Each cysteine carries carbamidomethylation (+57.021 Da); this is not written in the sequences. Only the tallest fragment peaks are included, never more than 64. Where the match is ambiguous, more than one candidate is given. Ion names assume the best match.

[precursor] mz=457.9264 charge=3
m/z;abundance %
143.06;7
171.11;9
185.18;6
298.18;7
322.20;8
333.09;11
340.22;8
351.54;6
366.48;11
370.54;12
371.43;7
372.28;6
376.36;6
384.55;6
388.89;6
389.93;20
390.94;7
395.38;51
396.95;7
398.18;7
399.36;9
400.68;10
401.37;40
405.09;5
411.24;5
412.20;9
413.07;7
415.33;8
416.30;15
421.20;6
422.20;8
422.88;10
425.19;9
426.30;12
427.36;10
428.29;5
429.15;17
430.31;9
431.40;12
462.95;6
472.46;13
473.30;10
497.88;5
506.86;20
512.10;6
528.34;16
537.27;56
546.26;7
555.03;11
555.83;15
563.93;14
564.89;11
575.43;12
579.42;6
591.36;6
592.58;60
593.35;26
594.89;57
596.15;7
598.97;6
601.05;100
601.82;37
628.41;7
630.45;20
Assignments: y1 185.18; y3 399.36; y7(2+) 416.30; y10(2+) 601.05; y10(3+) 401.37; b2 171.11; a2 143.06; y9(2+) or b10(2+) 537.27
Rank 1: AVQELVHPVVDR(+10)
Probability: 99%
Mass error: +2.0 ppm
Share of listed intensity explained: 25%
Organism: Homo sapiens
Neutral mass: 1370.757 Da

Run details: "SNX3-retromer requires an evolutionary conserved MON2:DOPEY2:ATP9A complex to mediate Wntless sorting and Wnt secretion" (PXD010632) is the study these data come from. Sample origin: Homo sapiens. Recorded for this sample: strain: RPE-1; material: cell lysate; extract: GFP nanotrap immunoprecipitation; silac channels: GFP (light), GFP-SNX3 (medium), GFP-SNX12 (heavy). The proteins were cleaved with trypsin. The mass spectrometer used was LTQ Orbitrap Velos, with CID as the fragmentation method. The fragment scans are low resolution (about ±0.5 m/z).